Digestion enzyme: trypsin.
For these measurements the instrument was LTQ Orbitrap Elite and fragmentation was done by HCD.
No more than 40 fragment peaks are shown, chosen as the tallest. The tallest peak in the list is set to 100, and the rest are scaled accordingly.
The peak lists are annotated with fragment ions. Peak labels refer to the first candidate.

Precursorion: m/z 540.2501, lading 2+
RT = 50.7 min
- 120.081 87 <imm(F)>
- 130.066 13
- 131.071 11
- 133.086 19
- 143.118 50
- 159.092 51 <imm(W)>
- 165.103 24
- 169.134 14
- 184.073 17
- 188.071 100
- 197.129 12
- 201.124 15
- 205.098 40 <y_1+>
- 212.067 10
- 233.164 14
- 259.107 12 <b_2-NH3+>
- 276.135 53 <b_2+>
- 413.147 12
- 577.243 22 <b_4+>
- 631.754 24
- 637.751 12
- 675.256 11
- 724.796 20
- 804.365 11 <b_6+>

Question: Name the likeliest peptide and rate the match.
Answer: FQWDLNAW
Chance of being right: 0.98
Alternatives: none

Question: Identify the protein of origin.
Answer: Transcription intermediary factor 1-beta (TRIM28, Q13263), residues 391 to 398.